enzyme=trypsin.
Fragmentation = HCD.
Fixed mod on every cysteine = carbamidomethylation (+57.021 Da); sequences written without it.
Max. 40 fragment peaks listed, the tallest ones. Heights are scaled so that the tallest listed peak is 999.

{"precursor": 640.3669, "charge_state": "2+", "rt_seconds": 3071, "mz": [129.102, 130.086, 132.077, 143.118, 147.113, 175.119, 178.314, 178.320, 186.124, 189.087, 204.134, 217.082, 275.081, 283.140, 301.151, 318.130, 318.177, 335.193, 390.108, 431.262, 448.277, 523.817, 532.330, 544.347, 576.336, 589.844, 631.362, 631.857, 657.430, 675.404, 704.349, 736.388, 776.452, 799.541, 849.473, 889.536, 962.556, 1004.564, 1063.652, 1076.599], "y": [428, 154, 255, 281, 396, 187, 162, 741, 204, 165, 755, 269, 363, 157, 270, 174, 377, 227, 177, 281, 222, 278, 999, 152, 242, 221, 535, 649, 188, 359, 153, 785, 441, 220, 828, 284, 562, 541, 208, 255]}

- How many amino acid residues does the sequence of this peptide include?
  Residues: 11.

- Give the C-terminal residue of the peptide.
  K, that is, lysine.

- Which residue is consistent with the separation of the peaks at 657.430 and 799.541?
  Peak-to-peak difference 142.111; matches lysine (K) with methylation, residue mass 142.111.

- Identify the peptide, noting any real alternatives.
  TDTYK[Methyl]LILNGK (prob. 0.90)

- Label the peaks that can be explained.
  y1-H2O 129.10, y1-NH3 130.09, y1 147.11, y2-H2O 186.12, a2 189.09, y2 204.13, b2 217.08, y3-NH3 301.15, b3 318.13, y3 318.18, y4 431.26, y9-NH3²⁺ 523.82, y9²⁺ 532.33, y5 544.35, y10²⁺ 589.84, precursor-H2O²⁺ 631.36, precursor-NH3²⁺ 631.86, y6 657.43, b6 736.39, y7 799.54, b7 849.47, b8 962.56, y9 1063.65, b9 1076.60

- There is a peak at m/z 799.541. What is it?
  The peak at m/z 799.541 is y7: the last 7 residues (KLILNGK), charge 1+.

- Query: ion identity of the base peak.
  The peak at m/z 532.330 is assigned to y9²⁺, which represents the last 9 residues (TYKLILNGK), charge 2+.